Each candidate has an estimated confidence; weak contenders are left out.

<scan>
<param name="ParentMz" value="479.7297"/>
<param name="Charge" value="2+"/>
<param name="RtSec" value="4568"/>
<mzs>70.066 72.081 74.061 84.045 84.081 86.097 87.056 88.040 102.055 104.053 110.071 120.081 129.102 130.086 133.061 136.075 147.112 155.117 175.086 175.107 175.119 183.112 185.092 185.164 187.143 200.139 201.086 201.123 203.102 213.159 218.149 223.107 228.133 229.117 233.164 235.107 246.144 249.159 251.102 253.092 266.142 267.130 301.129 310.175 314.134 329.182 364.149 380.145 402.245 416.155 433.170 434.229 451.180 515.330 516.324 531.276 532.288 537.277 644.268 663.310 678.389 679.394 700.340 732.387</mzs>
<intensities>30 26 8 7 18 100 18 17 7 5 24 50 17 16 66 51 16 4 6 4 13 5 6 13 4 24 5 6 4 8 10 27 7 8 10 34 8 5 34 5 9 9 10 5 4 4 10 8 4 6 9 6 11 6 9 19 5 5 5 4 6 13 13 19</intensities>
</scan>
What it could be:
* SYEAYVLN - very likely, 95%
Mods: none | Error: +0.5 ppm | Share of listed intensity explained: 43% | Backbone bonds with an ion: 5 of 7 | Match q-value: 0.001 | Protein: Sodium/potassium-transporting ATPase subunit beta-1 (Atp1b1, P14094) | Position in protein: 97-104 | Protein's organism: Mus musculus | Precursor neutral mass: 957.445 Da | Cleavage: one end was not made by the enzyme | Order taken from the database: S1-Y2, Y5-V6
Peak assignments: {"133.061": "y1", "246.144": "y2", "251.102": "b2", "380.145": "b3", "451.180": "b4", "228.133": "y2-H2O", "229.117": "y2-NH3", "433.170": "b4-H2O", "223.107": "a2", "364.149": "int(YEA)", "72.081": "imm(V)", "84.045": "imm(E-H2O)", "86.097": "imm(L/I)", "87.056": "imm(N)", "102.055": "imm(E)", "136.075": "imm(Y)"}

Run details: The sample analysed here came from Mus musculus. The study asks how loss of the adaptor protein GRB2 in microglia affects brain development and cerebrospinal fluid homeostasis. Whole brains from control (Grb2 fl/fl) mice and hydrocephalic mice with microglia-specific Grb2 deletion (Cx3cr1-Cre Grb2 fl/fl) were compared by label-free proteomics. Sample details: material: whole brain; genotype: wild type (Grb2 fl/fl control). Enzyme used for proteolysis: trypsin. The instrument in this experiment was Q Exactive Plus; ions were fragmented by HCD.